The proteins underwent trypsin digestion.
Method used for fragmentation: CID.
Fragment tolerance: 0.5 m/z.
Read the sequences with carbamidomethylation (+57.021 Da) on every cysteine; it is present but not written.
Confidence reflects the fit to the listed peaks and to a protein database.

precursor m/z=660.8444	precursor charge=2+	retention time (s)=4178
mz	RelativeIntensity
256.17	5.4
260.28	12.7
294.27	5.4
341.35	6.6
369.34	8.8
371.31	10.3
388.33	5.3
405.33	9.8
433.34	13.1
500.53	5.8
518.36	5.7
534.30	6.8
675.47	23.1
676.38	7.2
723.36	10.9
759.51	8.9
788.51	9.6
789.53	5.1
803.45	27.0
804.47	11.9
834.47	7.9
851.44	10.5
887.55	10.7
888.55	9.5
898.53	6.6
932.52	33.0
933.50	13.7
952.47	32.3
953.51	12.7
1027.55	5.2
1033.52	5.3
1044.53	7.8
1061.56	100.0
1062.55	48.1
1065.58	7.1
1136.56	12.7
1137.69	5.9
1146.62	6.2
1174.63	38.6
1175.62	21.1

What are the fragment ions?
{"260.28": "y(2) +IK", "518.36": "y(4) +EE", "759.51": "y(6) +IQ", "888.55": "y(7) +E", "433.34": "b(3) +RFE", "675.47": "b(5) +EI", "803.45": "b(6) +Q", "932.52": "b(7) +E", "1061.56": "b(8) +E", "1174.63": "b(9) +I", "1044.53": "b(8)-NH3", "405.33": "a(3)", "534.30": "a(4)", "1033.52": "a(8)", "371.31": "y(3)-H2O or y(6)-H2O^2", "676.38": "b(5) M+1", "804.47": "b(6) M+1", "933.50": "b(7) M+1", "1062.55": "b(8) M+1", "1175.62": "b(9) M+1"}

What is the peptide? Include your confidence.
RFEEIQEEIK - 99%